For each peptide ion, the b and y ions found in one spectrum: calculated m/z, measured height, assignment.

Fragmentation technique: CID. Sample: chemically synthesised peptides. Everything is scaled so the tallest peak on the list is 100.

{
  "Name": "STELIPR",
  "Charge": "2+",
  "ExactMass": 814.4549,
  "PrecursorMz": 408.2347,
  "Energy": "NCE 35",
  "data": [[627.3824, 100, "y5"], [272.1717, 65, "y2"], [498.3398, 57, "y4"], [385.2558, 51, "y3"], [189.0870, 39, "b2"], [544.2977, 29, "b5"], [431.2137, 28, "b4"], [318.1296, 21, "b3"], [314.1949, 18, "y5(2+)"], [364.7187, 6, "y6(2+)"], [175.1190, 3, "y1"], [641.3505, 1, "b6"], [728.4301, 1, "y6"]]
}

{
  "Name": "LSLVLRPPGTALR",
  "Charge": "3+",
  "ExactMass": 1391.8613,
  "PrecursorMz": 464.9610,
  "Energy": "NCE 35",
  "data": [[596.8799, 100, "y11(2+)"], [490.8036, 90, "y9(2+)"], [540.3378, 45, "y10(2+)"], [640.3959, 24, "y12(2+)"], [434.2616, 19, "y8(2+)"], [413.2758, 12, "b4"], [201.1234, 9, "b2"], [356.2110, 4, "y7(2+)"], [314.2074, 4, "b3"], [526.3599, 3, "b5"], [341.7342, 2, "b6(2+)"], [682.4610, 2, "b6"], [711.4148, 2, "y7"], [614.3621, 1, "y6"], [390.2605, 1, "b7(2+)"], [175.1190, 1, "y1"], [517.3093, 1, "y5"], [438.7869, 1, "b8(2+)"], [288.2030, 1, "y2"], [359.2401, 1, "y3"], [460.2878, 1, "y4"], [779.5138, 1, "b7"], [307.6847, 1, "y6(2+)"], [933.5880, 1, "b9"], [259.1583, 1, "y5(2+)"], [230.6475, 1, "y4(2+)"]]
}

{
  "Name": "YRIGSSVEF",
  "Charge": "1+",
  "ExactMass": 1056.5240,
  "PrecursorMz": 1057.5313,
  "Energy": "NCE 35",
  "data": [[892.4523, 100, "b8"], [763.4097, 10, "b7"], [664.3413, 6, "b6"], [320.1717, 5, "b2"], [738.3668, 4, "y7"], [894.4680, 3, "y8"], [433.2558, 3, "b3"], [490.2773, 2, "b4"], [577.3093, 2, "b5"], [394.1973, 1, "y3"], [481.2293, 1, "y4"], [625.2828, 1, "y6"], [568.2613, 1, "y5"], [295.1288, 1, "y2"]]
}

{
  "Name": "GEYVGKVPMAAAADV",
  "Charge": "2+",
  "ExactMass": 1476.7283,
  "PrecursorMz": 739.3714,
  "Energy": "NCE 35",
  "data": [[680.8319, 100, "b14(2+)"], [623.3184, 67, "b13(2+)"], [587.7999, 60, "b12(2+)"], [1029.5398, 32, "y11"], [1103.5554, 30, "b11"], [1032.5183, 23, "b10"], [1174.5925, 21, "b12"], [733.3879, 17, "b7"], [961.4811, 16, "b9"], [634.3195, 16, "b6"], [449.2031, 15, "b4"], [844.4233, 14, "y9"], [552.2813, 13, "b11(2+)"], [646.3394, 11, "y13(2+)"], [350.1347, 10, "b3"], [745.3549, 9, "y8"], [375.1874, 9, "y4"], [517.2617, 7, "y6"], [1128.6082, 7, "y12"], [446.2245, 7, "y5"], [564.8077, 6, "y12(2+)"], [506.2245, 6, "b5"], [1245.6296, 6, "b13"], [972.5182, 5, "y10"], [304.1503, 4, "y3"], [233.1132, 3, "y2"], [648.3021, 3, "y7"], [830.4407, 3, "b8"], [710.8607, 2, "y14(2+)"], [1360.6566, 1, "b14"], [486.7628, 1, "y10(2+)"], [1291.6715, 1, "y13"], [367.1976, 1, "b7(2+)"], [481.2442, 1, "b9(2+)"], [515.2735, 1, "y11(2+)"], [415.7240, 1, "b8(2+)"]]
}

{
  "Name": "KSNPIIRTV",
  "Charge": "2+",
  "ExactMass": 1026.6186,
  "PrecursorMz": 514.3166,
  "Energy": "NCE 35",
  "data": [[899.5309, 100, "y8"], [698.4559, 100, "y6"], [812.4988, 44, "y7"], [455.7771, 19, "b8(2+)"], [375.2350, 18, "y3"], [349.7316, 16, "y6(2+)"], [488.3191, 16, "y4"], [330.1772, 11, "b3"], [405.2532, 9, "b7(2+)"], [601.4032, 8, "y5"], [216.1343, 7, "b2"], [406.7531, 6, "y7(2+)"], [653.3981, 6, "b6"], [910.5469, 5, "b8"], [450.2691, 3, "y8(2+)"], [540.3140, 2, "b5"], [219.1339, 2, "y2"], [427.2299, 1, "b4"], [809.4992, 1, "b7"], [301.2052, 1, "y5(2+)"], [327.2027, 1, "b6(2+)"]]
}

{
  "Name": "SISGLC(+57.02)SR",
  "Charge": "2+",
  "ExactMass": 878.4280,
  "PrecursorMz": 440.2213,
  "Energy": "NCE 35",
  "data": [[679.3192, 100, "y6"], [201.1234, 24, "b2"], [340.1632, 18, "y6(2+)"], [422.1816, 15, "y3"], [592.2872, 10, "y5"], [618.2916, 7, "b6"], [288.1554, 5, "b3"], [535.2657, 3, "y4"], [262.1510, 3, "y2"], [175.1190, 3, "y1"], [458.2609, 2, "b5"], [345.1768, 1, "b4"], [396.7053, 1, "y7(2+)"], [268.1365, 1, "y4(2+)"], [705.3236, 1, "b7"], [792.4033, 1, "y7"]]
}

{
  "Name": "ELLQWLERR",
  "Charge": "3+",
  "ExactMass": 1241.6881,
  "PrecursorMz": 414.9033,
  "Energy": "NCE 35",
  "data": [[380.2166, 100, "y5(2+)"], [444.2459, 66, "y6(2+)"], [287.1770, 17, "y4(2+)"], [500.7880, 16, "y7(2+)"], [230.6350, 6, "y3(2+)"], [243.1339, 2, "b2"], [166.1137, 1, "y2(2+)"], [175.1190, 1, "y1"], [356.2180, 1, "b3"], [484.2766, 1, "b4"], [331.2201, 1, "y2"], [557.3300, 1, "y8(2+)"], [912.4825, 1, "b7"], [460.2627, 1, "y3"]]
}

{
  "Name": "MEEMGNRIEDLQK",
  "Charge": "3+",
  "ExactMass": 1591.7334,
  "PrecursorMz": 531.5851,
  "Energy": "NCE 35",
  "data": [[666.8325, 100, "y11(2+)"], [731.3538, 56, "y12(2+)"], [602.3112, 20, "y10(2+)"], [261.0904, 10, "b2"], [632.3250, 6, "y5"], [390.1329, 6, "b3"], [603.2499, 5, "b10(2+)"], [388.2554, 4, "y3"], [503.2824, 3, "y4"], [745.4091, 3, "y6"], [521.1735, 3, "b4"], [508.2802, 2, "y8(2+)"], [424.6731, 2, "b7(2+)"], [481.2151, 1, "b8(2+)"], [373.2082, 1, "y6(2+)"], [451.2587, 1, "y7(2+)"], [659.7919, 1, "b11(2+)"], [536.7909, 1, "y9(2+)"], [545.7365, 1, "b9(2+)"], [578.1949, 1, "b5"], [848.3389, 1, "b7"], [961.4230, 1, "b8"], [275.1714, 1, "y2"], [252.1448, 1, "y4(2+)"], [901.5101, 1, "y7"], [1205.4926, 1, "b10"], [1318.5765, 1, "b11"], [1072.5746, 1, "y9"], [1090.4656, 1, "b9"]]
}

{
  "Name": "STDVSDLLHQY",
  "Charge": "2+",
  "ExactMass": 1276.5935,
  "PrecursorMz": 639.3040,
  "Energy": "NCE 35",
  "data": [[447.1987, 100, "y3"], [875.4258, 82, "y7"], [831.4094, 50, "b8"], [548.7671, 41, "b10(2+)"], [560.2827, 35, "y4"], [788.3937, 26, "y6"], [403.1823, 23, "b4"], [1089.5211, 22, "y9"], [968.4683, 22, "b9"], [304.1139, 21, "b3"], [673.3668, 18, "y5"], [1096.5270, 15, "b10"], [310.1397, 13, "y2"], [718.3254, 13, "b7"], [974.4942, 11, "y8"], [490.2144, 11, "b5"], [605.2413, 8, "b6"], [545.2642, 6, "y9(2+)"], [484.7378, 4, "b9(2+)"], [182.0812, 3, "y1"], [595.7880, 2, "y10(2+)"], [189.0870, 2, "b2"], [394.7005, 2, "y6(2+)"], [438.2165, 1, "y7(2+)"], [487.7507, 1, "y8(2+)"], [337.1870, 1, "y5(2+)"], [1190.5688, 1, "y10"]]
}

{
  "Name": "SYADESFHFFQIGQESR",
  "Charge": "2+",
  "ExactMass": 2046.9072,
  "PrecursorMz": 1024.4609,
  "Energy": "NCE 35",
  "data": [[964.4847, 100, "y8"], [1111.5531, 99, "y9"], [1248.6119, 92, "y10"], [576.2736, 63, "y5"], [1084.4370, 51, "b9"], [817.4163, 50, "y7"], [689.3577, 47, "y6"], [806.3812, 44, "y13(2+)"], [937.3687, 40, "b8"], [937.4050, 40, "b16(2+)"], [1472.6481, 37, "b12"], [899.4132, 35, "y15(2+)"], [1231.5055, 33, "b10"], [1359.5641, 28, "b11"], [1395.6804, 25, "y11"], [863.8947, 22, "y14(2+)"], [1482.7124, 20, "y12"], [800.3098, 16, "b7"], [741.8599, 13, "y12(2+)"], [624.8096, 11, "y10(2+)"], [1786.7708, 9, "b15"], [519.2521, 6, "y4"], [1529.6696, 6, "b13"], [391.1936, 6, "y3"], [653.2413, 6, "b6"], [1657.7281, 5, "b14"], [566.2093, 4, "b5"], [1611.7550, 3, "y13"], [980.9448, 3, "y16(2+)"], [1726.7820, 3, "y14"], [437.1667, 3, "b4"], [698.3439, 3, "y11(2+)"], [765.3384, 3, "b13(2+)"], [1873.8027, 2, "b16"], [616.2563, 2, "b10(2+)"], [1797.8191, 2, "y15"], [322.1397, 1, "b3"], [556.2802, 1, "y9(2+)"], [829.3677, 1, "b14(2+)"], [469.1880, 1, "b8(2+)"]]
}

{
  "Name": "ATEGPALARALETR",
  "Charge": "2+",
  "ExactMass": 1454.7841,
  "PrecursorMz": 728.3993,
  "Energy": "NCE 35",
  "data": [[577.8356, 100, "y11(2+)"], [1180.6321, 70, "b12"], [276.1666, 32, "y2"], [711.3672, 9, "b8"], [589.3304, 6, "y5"], [1281.6797, 6, "b13"], [1051.5895, 4, "b11"], [642.3569, 3, "y12(2+)"], [549.3250, 3, "y10(2+)"], [867.4683, 2, "b9"], [405.2092, 2, "y3"], [938.5054, 1, "b10"], [816.4686, 1, "y7"], [518.2933, 1, "y4"], [641.3435, 1, "b13(2+)"], [456.2089, 1, "b5"], [465.2800, 1, "y8(2+)"], [500.7986, 1, "y9(2+)"], [1097.6426, 1, "y10"], [1154.6641, 1, "y11"], [527.2460, 1, "b6"], [929.5527, 1, "y8"], [408.7379, 1, "y7(2+)"], [359.1561, 1, "b4"], [640.3301, 1, "b7"], [302.1347, 1, "b3"], [745.4315, 1, "y6"], [590.8196, 1, "b12(2+)"], [526.2984, 1, "b11(2+)"], [1000.5898, 1, "y9"], [1283.7067, 1, "y12"]]
}

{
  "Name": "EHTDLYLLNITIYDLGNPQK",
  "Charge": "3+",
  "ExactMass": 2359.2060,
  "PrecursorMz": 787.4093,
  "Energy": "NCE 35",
  "data": [[852.9276, 100, "b14(2+)"], [939.5222, 41, "y16(2+)"], [934.4629, 33, "y8"], [995.0018, 31, "b17(2+)"], [486.2671, 30, "y4"], [937.9803, 18, "b16(2+)"], [771.3995, 17, "y7"], [543.2885, 16, "y5"], [1107.5575, 16, "b19(2+)"], [1099.5419, 15, "b9"], [759.3308, 15, "b6"], [656.3726, 14, "y6"], [372.2242, 13, "y3"], [909.4696, 11, "b15(2+)"], [1148.5946, 10, "y10"], [606.8166, 10, "b10(2+)"], [657.3405, 9, "b11(2+)"], [1047.5470, 9, "y9"], [1047.5596, 9, "y18(2+)"], [713.8824, 9, "b12(2+)"], [493.2531, 9, "b8(2+)"], [1313.6736, 8, "b11"], [872.4149, 7, "b7"], [744.9065, 7, "y13(2+)"], [1212.6259, 6, "b10"], [688.3644, 6, "y12(2+)"], [985.4989, 4, "b8"], [997.0356, 4, "y17(2+)"], [272.1479, 4, "y5(2+)"], [524.2771, 4, "y9(2+)"], [574.8010, 3, "y10(2+)"], [631.3430, 2, "y11(2+)"], [1043.5282, 2, "b18(2+)"], [596.2675, 2, "b5"], [380.1690, 2, "b6(2+)"], [1375.7216, 2, "y12"], [801.4485, 1, "y14(2+)"], [1426.7577, 1, "b12"], [882.9802, 1, "y15(2+)"], [267.1088, 1, "b2"], [298.6374, 1, "b5(2+)"], [242.0953, 1, "b4(2+)"], [1261.6787, 1, "y11"], [483.1834, 1, "b4"]]
}

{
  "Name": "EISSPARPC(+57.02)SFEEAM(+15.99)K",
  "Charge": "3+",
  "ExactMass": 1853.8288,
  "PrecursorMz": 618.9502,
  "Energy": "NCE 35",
  "data": [[719.8263, 100, "y12(2+)"], [806.8583, 51, "y14(2+)"], [763.3423, 14, "y13(2+)"], [635.7814, 13, "y10(2+)"], [509.2044, 12, "y8(2+)"], [557.7308, 9, "y9(2+)"], [671.2999, 5, "y11(2+)"], [1114.4543, 4, "y9"], [312.1389, 3, "y5(2+)"], [243.1339, 3, "b2"], [371.1981, 2, "b7(2+)"], [857.3710, 2, "y7"], [770.3389, 2, "y6"], [494.2279, 2, "y4"], [429.1891, 1, "y7(2+)"], [543.2559, 1, "b10(2+)"], [623.2705, 1, "y5"], [294.1482, 1, "y2"], [514.2507, 1, "b5"], [365.1853, 1, "y3"], [417.1980, 1, "b4"], [385.6731, 1, "y6(2+)"], [330.1660, 1, "b3"], [863.4004, 1, "y15(2+)"], [585.2878, 1, "b6"], [741.3890, 1, "b7"], [854.8689, 1, "b15(2+)"], [499.7398, 1, "b9(2+)"], [781.3512, 1, "b14(2+)"], [681.3113, 1, "b12(2+)"], [1017.4016, 1, "y8"], [183.0963, 1, "y3(2+)"], [838.4418, 1, "b8"], [998.4724, 1, "b9"], [1232.5729, 1, "b11"]]
}